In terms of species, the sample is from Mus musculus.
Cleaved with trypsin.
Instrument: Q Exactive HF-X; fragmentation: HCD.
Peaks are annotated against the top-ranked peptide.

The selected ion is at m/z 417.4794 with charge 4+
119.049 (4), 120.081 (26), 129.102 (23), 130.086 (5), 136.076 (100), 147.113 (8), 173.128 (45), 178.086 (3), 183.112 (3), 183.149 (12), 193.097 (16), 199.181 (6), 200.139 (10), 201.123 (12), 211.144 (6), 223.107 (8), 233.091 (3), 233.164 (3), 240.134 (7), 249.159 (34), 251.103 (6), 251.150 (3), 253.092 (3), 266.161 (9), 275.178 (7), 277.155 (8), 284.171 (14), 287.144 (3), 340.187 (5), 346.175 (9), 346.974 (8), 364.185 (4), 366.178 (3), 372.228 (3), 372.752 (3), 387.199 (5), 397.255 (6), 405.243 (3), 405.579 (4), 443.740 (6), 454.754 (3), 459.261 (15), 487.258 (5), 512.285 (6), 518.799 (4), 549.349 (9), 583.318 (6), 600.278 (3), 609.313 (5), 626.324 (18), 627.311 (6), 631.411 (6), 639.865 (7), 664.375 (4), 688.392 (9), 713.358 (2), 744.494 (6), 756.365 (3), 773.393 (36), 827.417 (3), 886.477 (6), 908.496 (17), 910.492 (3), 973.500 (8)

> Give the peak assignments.
147.11,y1+
549.35,y4+
275.18,y4++
664.38,y5+
908.50,y7+
454.75,y7++
518.80,y8++
583.32,y9++
639.87,y10++
688.39,y11++
459.26,y11+++
129.10,y1-H2O+
130.09,y1-NH3+
340.19,PLE internal
120.08,Imm-F
136.08,Imm-Y

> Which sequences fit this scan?
AGYPLEKPFDFRVK
Posterior probability: 99%
Likely co-fragmented peptide: LYSLFNDIHK, 3+, precursor 417.22. Ions: b2+ 277.16, y2+ 284.17, b3+ 364.19, y3+ 397.26, y4+ 512.29, y5+ 626.32, y6+ 773.39, y7+ 886.48